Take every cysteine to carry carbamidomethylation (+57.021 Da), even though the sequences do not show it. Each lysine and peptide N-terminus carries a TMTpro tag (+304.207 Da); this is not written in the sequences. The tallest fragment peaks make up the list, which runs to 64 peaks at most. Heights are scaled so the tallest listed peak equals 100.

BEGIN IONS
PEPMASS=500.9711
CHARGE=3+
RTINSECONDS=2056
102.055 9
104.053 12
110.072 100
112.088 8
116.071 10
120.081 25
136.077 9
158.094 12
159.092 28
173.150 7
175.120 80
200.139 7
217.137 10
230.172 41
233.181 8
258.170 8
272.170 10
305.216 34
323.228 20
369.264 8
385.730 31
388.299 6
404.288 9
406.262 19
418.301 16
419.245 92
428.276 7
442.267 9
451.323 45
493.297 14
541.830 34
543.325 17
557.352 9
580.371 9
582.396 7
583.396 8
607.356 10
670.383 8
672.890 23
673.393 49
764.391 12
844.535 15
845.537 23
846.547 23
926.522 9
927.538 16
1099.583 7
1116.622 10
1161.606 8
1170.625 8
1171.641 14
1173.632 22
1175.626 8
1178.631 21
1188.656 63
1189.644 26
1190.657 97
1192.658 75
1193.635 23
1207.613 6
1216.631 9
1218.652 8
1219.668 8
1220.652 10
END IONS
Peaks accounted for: 104.053 immonium M, 112.088 immonium R-NH3, 158.094 y1-NH3, 175.120 y1, 305.216 cleaved tag, 369.264 b1^2+, 419.245 y3, 541.830 b4^2+, 607.356 b5^2+, 764.391 y6
Proposed peptide: KVMDMIR
ID confidence: 85%
Not ruled out: other (confidence 15%)
Mods: only the fixed ones
Molecular formula: C53[13C]14H119N13[15N]4O16S2
Theoretical neutral mass: 1499.8813 Da
Precursor error: +6.8 ppm
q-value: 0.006
Protein's organism: Mus musculus
Observed mass: 1499.891 Da

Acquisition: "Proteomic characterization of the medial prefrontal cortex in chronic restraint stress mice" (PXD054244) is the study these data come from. The sample was obtained from Mus musculus. Sample conditions: material: medial prefrontal cortex. Proteins were subjected to digestion with trypsin. Instrument | Orbitrap Fusion Lumos.